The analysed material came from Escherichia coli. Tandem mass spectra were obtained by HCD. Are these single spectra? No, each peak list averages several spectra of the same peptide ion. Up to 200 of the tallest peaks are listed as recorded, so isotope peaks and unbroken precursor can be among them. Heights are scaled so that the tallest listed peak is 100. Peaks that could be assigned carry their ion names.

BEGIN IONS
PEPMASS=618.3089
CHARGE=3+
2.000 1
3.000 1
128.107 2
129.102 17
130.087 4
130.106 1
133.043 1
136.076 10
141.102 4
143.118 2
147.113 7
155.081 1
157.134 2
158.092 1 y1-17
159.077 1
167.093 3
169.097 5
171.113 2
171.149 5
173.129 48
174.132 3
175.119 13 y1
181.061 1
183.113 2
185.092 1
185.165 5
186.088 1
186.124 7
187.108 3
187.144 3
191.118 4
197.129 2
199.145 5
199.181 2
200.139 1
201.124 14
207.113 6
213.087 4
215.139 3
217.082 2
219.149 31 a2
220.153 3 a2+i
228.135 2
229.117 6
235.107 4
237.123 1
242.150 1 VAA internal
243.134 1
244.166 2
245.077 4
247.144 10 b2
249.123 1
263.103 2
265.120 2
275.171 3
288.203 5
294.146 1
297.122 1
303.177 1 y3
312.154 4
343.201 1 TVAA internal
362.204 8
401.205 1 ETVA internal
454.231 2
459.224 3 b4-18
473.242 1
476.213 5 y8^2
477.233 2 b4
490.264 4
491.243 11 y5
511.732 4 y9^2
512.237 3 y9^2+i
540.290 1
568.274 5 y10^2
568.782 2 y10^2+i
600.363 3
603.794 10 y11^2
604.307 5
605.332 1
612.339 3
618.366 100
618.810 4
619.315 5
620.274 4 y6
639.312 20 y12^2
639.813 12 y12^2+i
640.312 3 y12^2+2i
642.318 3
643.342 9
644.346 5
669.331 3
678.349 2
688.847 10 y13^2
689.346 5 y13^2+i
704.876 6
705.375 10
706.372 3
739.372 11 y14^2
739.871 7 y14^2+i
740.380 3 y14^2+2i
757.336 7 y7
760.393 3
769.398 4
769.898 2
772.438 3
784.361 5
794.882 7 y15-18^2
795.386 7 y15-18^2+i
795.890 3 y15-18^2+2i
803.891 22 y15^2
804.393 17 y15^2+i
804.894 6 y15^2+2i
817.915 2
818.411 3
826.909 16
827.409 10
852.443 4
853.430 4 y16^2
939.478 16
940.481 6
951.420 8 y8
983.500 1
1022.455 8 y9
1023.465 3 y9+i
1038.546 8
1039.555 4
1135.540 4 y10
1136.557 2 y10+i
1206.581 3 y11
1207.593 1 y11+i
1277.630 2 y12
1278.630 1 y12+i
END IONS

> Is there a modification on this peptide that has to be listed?
Yes. To report: carbamidomethylation on H10.

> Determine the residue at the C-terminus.
R = arginine.

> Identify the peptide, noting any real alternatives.
  FVETVAALAH[+57.0215]HEGMGAR [high]

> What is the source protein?
Cytosine deaminase (codA, P25524), residues 226 to 242.

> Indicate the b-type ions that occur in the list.
b2 and b4.

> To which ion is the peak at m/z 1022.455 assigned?
Peak at m/z 1022.455, assigned y9: the last 9 residues (AHHEGMGAR), charge 1+.

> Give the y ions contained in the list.
y1, y3, y5, y6, y7, y8, y9, y10, y11, y12, y13, y14, y15 and y16.